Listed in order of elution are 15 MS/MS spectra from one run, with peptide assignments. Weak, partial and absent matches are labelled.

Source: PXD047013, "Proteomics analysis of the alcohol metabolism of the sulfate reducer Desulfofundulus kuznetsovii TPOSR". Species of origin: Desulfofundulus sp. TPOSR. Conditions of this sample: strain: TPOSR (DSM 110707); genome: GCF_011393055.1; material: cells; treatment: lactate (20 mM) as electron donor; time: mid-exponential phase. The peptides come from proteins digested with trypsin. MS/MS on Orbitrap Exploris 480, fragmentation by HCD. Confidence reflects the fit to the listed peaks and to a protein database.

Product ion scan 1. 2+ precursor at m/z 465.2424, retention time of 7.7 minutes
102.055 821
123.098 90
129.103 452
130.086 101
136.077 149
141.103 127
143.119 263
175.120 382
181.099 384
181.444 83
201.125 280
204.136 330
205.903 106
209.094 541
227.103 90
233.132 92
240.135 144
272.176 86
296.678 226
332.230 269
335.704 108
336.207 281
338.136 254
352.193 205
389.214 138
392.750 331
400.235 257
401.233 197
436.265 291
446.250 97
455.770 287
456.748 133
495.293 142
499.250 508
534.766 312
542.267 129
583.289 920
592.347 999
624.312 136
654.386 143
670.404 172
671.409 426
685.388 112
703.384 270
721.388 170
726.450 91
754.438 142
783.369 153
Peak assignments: y2 (204.136); y3 (332.230); y4 (495.293); y5 (592.347); y5^2+ (296.678); y6 (721.388); b2 (209.094); b3 (338.136); b7 (783.369); y1-18 (129.103); y1-17 (130.086); y6-18 (703.384); y6-18^2+ (352.193); a2 (181.099); imm E (102.055); imm Y (136.077)
Possible sequences:
1) [-18.0106]-EPEPYKGK: 0.40

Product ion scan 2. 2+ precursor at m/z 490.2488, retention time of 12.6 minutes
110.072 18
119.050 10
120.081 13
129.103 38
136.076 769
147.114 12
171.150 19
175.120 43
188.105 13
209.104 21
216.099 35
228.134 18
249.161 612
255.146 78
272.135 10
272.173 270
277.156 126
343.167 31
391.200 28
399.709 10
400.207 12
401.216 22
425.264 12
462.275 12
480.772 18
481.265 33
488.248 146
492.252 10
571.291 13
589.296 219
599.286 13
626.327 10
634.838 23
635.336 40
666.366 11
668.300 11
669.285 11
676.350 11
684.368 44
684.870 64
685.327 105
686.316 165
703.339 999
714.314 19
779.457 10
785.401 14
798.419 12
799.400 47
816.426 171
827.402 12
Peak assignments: -
Possible sequences: no confident match

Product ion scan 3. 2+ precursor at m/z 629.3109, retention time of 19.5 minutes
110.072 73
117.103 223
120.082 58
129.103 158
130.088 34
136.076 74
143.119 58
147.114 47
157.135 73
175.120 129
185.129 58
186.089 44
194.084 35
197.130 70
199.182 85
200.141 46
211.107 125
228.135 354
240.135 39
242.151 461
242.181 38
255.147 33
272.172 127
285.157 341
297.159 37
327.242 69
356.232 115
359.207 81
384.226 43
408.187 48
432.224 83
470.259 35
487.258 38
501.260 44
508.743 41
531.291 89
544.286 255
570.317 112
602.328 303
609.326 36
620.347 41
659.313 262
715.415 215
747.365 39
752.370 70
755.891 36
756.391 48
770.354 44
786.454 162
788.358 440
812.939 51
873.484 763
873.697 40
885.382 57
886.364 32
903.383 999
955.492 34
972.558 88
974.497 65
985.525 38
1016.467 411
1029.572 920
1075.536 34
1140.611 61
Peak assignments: y1 (175.120); y2 (272.172); y3 (359.207); y5 (544.286); y6 (659.313); y7 (788.358); y8 (903.383); y9 (1016.467); y9^2+ (508.743); b3 (242.151); b5 (470.259); y2-17 (255.147); y8-17 (886.364)
Possible sequences:
1) AGLLDEN[+0.9840]GQSPR: 0.99

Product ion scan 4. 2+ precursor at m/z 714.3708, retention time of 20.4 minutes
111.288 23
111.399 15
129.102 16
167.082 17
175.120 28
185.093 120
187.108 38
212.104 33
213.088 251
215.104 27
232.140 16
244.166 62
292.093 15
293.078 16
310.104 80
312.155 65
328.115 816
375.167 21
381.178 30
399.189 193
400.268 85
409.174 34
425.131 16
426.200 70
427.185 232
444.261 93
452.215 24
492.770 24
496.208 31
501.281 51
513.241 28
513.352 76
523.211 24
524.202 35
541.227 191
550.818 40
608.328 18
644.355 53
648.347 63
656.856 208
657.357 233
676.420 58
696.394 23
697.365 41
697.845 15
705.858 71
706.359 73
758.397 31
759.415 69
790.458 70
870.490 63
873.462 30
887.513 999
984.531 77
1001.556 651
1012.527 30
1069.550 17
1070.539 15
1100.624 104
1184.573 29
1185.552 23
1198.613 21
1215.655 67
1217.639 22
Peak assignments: y2 (244.166); y3 (400.268); y4 (513.352); y5 (676.420); y6 (790.458); y7 (887.513); y7^2+ (444.261); y8 (1001.556); y8^2+ (501.281); y9 (1100.624); y9^2+ (550.818); y10 (1215.655); y10^2+ (608.328); y11^2+ (656.856); b2 (213.088); b3 (328.115); b4 (427.185); b5 (541.227); b10 (1184.573); y1-18 (129.102); y7-17 (870.490); y8-17 (984.531); y8-17^2+ (492.770); y11-17^2+ (648.347); b3-18 (310.104); b4-18 (409.174); b5-17 (524.202); a2 (185.093); a4 (399.189); precursor-17^2+ (705.858); DV-28 internal (187.108); NP internal (212.104); DV internal (215.104); PDV internal (312.155); PNY internal (375.167); PDVN internal (426.200); PNYIR internal (644.355); y11^2+ M+1 (657.357); precursor-17^2+ M+1 (706.359)
Possible sequences:
1) DPDVNPNYIRPK: 0.99

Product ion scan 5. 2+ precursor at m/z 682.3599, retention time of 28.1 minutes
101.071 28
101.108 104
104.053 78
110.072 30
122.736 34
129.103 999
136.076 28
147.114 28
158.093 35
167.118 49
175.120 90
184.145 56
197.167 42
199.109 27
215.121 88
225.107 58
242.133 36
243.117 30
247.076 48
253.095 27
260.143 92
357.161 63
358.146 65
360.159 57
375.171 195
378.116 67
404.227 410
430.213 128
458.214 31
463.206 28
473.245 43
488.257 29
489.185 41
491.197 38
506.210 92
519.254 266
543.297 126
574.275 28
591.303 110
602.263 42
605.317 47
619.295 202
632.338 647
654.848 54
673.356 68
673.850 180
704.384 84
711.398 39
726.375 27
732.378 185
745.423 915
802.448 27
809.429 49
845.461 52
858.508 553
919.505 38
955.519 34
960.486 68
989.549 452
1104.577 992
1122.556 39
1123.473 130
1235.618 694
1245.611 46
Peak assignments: -
Possible sequences: no peptide assigned

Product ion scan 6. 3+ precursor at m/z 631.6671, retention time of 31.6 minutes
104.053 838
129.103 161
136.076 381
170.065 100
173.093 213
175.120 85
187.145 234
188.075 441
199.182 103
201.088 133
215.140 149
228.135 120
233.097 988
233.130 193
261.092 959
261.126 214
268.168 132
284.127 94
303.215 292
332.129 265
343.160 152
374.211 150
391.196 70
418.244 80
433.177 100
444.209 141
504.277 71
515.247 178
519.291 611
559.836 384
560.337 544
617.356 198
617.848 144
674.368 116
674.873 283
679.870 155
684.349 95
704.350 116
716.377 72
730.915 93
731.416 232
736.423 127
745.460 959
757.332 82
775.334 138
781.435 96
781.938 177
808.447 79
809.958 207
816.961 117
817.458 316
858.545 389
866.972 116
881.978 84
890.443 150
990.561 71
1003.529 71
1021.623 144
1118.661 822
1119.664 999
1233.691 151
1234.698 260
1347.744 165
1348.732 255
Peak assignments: -
Possible sequences: not identified

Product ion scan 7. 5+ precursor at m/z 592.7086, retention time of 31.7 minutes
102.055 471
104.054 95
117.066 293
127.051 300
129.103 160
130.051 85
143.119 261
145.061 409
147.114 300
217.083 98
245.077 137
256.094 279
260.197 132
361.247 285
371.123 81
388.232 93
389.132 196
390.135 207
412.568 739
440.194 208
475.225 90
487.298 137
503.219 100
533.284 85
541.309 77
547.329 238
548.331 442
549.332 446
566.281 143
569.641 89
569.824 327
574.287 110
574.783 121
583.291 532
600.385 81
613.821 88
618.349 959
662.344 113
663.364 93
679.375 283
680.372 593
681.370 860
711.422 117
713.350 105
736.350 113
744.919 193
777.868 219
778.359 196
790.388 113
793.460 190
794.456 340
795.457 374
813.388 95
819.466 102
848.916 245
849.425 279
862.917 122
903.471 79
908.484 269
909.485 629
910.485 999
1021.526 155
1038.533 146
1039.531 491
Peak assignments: y6 (711.422); y9^2+ (541.309); y10^2+ (569.824); y11^2+ (618.349); y11^3+ (412.568); y14^2+ (744.919); b13^2+ (736.350); b15^2+ (813.388); b16^2+ (862.917); a2 (143.119); imm E (102.055)
Possible sequences:
1) GIELVEAEPYFGKPGVPGVDRPPTQLR and a calcium ion in place of two protons (+37.947 Da), position not fixed by the fragments: 0.40

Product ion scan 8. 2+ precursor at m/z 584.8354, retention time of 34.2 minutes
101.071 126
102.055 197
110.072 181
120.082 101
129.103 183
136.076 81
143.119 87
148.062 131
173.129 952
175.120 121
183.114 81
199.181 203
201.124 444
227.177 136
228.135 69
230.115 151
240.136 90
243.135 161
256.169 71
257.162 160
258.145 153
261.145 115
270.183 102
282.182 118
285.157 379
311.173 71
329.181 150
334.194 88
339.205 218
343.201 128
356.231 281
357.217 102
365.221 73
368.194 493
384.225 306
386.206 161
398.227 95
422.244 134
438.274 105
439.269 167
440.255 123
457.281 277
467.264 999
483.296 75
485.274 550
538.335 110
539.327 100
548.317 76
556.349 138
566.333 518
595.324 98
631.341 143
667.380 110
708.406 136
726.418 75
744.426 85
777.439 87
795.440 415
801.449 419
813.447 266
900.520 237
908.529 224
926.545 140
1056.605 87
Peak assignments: y1 (148.062); y2 (261.145); b2 (201.124); b3 (258.145); b4 (329.181); b5 (386.206); b6 (485.274); b8 (667.380); b9 (795.440); b10 (908.529); y2-18 (243.135); b2-18 (183.114); b3-18 (240.136); b4-18 (311.173); b5-18 (368.194); b6-18 (467.264); b7-18 (566.333); b9-18 (777.439); a2 (173.129); a6 (457.281); II-28 internal (199.181); II internal (227.177); VGA internal (228.135); GVV internal (256.169); VVT[-18.0106] internal (282.182); VGAG internal (285.157); GVVT[-18.0106] internal (339.205); T[-18.0106]QII internal (438.274); imm Q (101.071); imm E (102.055)
Possible sequences:
1) TVGAGVVT[-18.0106]QIIE: 0.55

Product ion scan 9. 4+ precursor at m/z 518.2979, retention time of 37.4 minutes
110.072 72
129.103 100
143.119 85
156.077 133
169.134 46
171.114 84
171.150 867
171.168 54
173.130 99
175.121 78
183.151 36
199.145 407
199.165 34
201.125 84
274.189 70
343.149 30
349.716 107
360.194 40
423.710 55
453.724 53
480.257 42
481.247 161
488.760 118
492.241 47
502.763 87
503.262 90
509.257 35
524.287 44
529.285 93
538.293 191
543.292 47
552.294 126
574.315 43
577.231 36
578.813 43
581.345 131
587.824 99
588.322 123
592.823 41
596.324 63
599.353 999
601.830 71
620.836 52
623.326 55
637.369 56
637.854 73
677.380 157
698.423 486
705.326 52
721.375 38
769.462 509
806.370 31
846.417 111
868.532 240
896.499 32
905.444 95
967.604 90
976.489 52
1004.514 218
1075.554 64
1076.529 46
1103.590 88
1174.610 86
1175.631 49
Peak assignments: y1 (175.121); y2 (274.189); y5 (599.353); y6 (698.423); y6^2+ (349.716); y7 (769.462); y8 (868.532); y9 (967.604); b2 (199.145); b9 (1004.514); b9^2+ (502.763); b10 (1103.590); b10^2+ (552.294); b11^2+ (601.830); y5-18 (581.345); b10-18^2+ (543.292); b11-18^2+ (592.823); a2 (171.150); VA-28 internal (143.119); VA internal (171.114); TV-28 internal (173.130); TV internal (201.125); b9^2+ M+1 (503.262)
Possible sequences:
1) VVSDKMDKTVVVAVET[-18.0106]LVR: 0.60
2) VVSDKMDKTVVVAVE[-18.0106]TLVR: 0.30

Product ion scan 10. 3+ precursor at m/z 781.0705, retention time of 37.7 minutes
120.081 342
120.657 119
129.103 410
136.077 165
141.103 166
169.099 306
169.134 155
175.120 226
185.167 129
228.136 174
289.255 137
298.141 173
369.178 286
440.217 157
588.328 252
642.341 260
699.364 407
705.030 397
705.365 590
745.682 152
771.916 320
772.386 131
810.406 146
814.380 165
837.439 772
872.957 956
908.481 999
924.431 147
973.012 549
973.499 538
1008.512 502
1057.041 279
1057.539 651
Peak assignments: y1 (175.120); y5 (588.328); y12^2+ (642.341); y13^2+ (699.364); y15^2+ (837.439); y16^2+ (872.957); y17^2+ (908.481); y19^2+ (1008.512); y20^2+ (1057.041); y20^3+ (705.030); b3 (228.136); b11 (1057.539); y14-17^2+ (772.386); PA-28 internal (141.103); PA internal (169.099); PAE internal (298.141); PAEA internal (369.178); PAEAA internal (440.217); imm Y (136.077); y20^3+ M+1 (705.365)
Possible sequences:
1) GGLPAEAALYNPVDVLGDARADR isolated at M+1: 0.90

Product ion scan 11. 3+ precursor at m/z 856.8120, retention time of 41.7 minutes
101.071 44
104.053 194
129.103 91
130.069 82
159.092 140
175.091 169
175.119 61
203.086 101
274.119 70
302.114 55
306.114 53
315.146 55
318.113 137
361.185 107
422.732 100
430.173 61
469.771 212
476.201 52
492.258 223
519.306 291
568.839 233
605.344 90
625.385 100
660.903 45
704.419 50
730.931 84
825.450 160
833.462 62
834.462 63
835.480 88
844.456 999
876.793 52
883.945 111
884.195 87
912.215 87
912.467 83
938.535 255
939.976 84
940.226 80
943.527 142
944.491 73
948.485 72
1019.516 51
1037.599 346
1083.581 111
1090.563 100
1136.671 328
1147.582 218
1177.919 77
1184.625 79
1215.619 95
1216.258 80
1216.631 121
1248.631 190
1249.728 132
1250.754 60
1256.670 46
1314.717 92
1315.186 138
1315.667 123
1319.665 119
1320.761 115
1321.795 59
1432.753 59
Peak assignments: -
Possible sequences: unknown

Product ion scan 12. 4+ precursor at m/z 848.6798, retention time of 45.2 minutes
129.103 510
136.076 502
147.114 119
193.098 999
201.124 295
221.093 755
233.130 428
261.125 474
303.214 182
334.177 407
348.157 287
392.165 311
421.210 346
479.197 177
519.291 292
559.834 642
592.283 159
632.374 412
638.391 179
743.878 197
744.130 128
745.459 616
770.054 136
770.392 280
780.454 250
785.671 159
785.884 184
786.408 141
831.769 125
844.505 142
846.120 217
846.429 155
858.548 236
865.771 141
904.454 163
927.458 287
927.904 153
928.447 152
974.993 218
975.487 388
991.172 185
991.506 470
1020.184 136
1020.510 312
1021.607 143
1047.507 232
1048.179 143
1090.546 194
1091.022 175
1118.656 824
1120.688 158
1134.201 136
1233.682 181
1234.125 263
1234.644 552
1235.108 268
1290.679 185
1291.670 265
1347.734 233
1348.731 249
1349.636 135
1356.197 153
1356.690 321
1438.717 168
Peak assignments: -
Possible sequences: no peptide assigned

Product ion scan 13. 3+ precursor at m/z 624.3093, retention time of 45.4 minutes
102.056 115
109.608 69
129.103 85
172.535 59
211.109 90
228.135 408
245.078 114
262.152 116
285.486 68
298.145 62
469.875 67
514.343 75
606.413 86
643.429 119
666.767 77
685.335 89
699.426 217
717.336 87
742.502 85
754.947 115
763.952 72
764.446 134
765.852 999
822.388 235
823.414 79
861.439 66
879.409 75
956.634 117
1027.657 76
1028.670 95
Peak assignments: y2 (262.152); y13^2+ (717.336); y14^2+ (765.852); y15^2+ (822.388); y16^2+ (879.409); b2 (228.135); b2-17 (211.109); imm E (102.056)
Possible sequences:
1) LNIPLMSAAMDTVTESR with a sodium ion in place of a proton (+21.982 Da) (unlocalised): 0.40

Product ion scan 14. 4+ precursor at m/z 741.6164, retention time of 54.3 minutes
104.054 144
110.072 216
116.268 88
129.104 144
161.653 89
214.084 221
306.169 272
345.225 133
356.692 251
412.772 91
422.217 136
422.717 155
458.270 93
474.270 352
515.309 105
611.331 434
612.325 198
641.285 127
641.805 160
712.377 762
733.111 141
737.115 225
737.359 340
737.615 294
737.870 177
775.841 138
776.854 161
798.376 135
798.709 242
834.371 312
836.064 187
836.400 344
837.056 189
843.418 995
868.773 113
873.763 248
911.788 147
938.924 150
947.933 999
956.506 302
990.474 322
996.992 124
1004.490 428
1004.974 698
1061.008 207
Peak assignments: y3 (345.225); y4 (474.270); y5 (611.331); y5^2+ (306.169); y6 (712.377); y6^2+ (356.692); y7 (843.418); y7^2+ (422.217); y8 (956.506); y21^3+ (798.376); y22^3+ (836.064); y23^3+ (873.763); b5 (458.270); b15^2+ (776.854); b16^2+ (834.371); b18^2+ (947.933); b19^2+ (1004.490); b20^2+ (1061.008); b3-18 (214.084); b18-18^2+ (938.924); precursor-18^4+ (737.115); precursor-17^4+ (737.359); imm M (104.054); imm H (110.072); precursor-17^4+ M+1 (737.615); precursor-17^4+ M+2 (737.870); y21^3+ M+1 (798.709); y22^3+ M+1 (836.400)
Possible sequences:
1) GSSLLIDSYVAHVGDDINLIMTHELGR with a calcium ion in place of two protons (+37.947 Da) (unlocalised): 0.90

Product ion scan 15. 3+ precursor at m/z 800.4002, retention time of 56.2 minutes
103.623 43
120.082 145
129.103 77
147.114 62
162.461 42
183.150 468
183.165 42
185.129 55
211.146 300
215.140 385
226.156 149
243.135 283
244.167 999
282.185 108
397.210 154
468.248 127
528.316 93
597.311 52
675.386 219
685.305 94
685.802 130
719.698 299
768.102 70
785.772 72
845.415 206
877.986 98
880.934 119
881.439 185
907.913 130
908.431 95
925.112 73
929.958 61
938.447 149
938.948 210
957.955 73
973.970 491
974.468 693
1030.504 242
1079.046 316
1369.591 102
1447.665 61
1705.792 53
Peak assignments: y1 (147.114); y2 (244.167); y6 (528.316); y7 (675.386); y15^2+ (845.415); y16^2+ (880.934); y17^2+ (938.447); y18^2+ (973.970); y19^2+ (1030.504); b2 (243.135); y1-18 (129.103); y2-18 (226.156); a2 (215.140); PL-28 internal (183.150); LA internal (185.129); PL internal (211.146); PLA internal (282.185); PLAD internal (397.210); PLADA internal (468.248); imm F (120.082); y16^2+ M+1 (881.439); y17^2+ M+1 (938.948); y18^2+ M+1 (974.468)
Possible sequences:
1) LEPLADAPFEFTEEIFGGAVPK with a sodium ion in place of a proton (+21.982 Da) (unlocalised): 0.40